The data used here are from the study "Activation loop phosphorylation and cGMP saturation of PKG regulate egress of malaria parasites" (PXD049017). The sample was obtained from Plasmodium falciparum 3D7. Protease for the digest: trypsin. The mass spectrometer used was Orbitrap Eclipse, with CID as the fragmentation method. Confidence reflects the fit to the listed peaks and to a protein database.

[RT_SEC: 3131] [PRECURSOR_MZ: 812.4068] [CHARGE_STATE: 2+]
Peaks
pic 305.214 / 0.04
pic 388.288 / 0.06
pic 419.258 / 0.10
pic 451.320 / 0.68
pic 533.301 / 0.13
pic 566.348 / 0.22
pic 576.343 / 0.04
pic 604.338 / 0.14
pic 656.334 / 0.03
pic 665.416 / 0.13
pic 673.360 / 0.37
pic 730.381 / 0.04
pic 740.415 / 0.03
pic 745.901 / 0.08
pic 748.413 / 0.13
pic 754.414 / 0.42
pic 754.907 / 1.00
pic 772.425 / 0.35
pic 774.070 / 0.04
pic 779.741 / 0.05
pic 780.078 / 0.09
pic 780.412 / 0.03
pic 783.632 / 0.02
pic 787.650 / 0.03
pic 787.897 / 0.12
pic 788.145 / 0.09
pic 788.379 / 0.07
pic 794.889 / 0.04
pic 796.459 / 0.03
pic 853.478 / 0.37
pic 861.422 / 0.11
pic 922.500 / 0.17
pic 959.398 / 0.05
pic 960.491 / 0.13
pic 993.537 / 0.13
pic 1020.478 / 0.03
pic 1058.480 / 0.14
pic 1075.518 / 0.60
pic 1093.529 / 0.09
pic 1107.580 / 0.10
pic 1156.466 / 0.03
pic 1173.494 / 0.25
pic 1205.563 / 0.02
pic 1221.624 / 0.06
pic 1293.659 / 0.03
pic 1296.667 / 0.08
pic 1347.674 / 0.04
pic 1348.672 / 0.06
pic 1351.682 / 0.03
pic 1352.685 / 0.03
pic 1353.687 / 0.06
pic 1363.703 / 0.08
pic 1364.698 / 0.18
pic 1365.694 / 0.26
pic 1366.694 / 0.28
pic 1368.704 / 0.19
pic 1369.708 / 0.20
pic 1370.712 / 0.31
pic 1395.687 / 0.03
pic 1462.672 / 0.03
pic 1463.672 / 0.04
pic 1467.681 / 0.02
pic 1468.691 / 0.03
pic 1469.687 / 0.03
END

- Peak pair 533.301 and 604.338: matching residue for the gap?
  Between the peaks lies a gap of 71.037, matching alanine (A), for which the residue mass is 71.037.

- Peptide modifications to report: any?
  Yes, the following: a TMTpro tag on the N-terminus, phosphorylation on S4 and a TMTpro tag on K9.

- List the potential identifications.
  (tmtpro)-NNAS(ph)GMVDK(tmtpro) 99%

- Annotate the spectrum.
  305.214: whole tag, 419.258: b1, 451.320: y1, 533.301: b2, 566.348: y2, 576.343: a3, 604.338: b3, 665.416: y3, 673.360: b4-98, 730.381: b5-98, 796.459: y4, 853.478: y5, 861.422: b6-98, 922.500: y6-98, 959.398: b6, 960.491: b7-98, 993.537: y7-98, 1020.478: y6, 1075.518: b8-98, 1107.580: y8-98, 1156.466: b8-17, 1173.494: b8, 1205.563: y8